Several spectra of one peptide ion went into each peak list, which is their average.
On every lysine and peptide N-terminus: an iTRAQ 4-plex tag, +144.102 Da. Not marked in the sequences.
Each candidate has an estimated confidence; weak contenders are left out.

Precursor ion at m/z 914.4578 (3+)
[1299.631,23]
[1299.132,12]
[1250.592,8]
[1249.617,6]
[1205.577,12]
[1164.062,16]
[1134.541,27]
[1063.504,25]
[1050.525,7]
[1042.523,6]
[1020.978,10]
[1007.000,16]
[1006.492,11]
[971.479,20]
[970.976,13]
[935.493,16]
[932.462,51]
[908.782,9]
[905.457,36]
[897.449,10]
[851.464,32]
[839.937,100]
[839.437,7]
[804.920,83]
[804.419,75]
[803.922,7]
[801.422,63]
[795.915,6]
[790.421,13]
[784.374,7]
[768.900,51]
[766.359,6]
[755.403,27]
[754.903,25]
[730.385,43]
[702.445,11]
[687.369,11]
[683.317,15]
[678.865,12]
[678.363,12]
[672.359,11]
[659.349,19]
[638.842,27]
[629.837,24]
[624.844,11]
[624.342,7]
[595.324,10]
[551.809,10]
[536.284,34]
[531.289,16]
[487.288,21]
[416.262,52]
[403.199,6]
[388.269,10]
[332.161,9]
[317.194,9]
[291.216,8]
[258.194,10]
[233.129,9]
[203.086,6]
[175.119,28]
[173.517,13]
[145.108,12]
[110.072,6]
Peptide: VKADRDESSPYAAMMAAQDVAAR
Probability: 99%
Modified residues: only the fixed ones; Chemical formula: C109[13C]6H189N33[15N]2O38S2; Calculated mass: 2740.3516 Da; Intensity explained: 71%; Cleavages seen: 17 of 22; Order taken from the database: V1-D4, R5-D6
Peak labels:
ion	m/z
intact tag	145.108
y1	175.119
int(AM)	203.086
y3	317.194
int(PYA)	332.161
int(PYAA)	403.199
y4	416.262
b6^2	487.288
y5	531.289
b7^2	551.809
b8^2	595.324
b9-18^2	629.837
b9^2	638.842
y6	659.349
b10-18^2	678.363
b10-18^2 iso1	678.865
b10^2	687.369
b4	702.445
y7	730.385
b11^2	768.900
y8	801.422
b12^2	804.419
b12^2 iso1	804.920
b13^2	839.937
b14^2	905.457
prec-17^3	908.782
y9	932.462
b15^2	970.976
b15^2 iso1	971.479
b16^2	1006.492
b16^2 iso1	1007.000
y10	1063.504
y11	1134.541
y12	1205.577

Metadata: The sample originates from Plasmodium falciparum. The fragments were produced by HCD.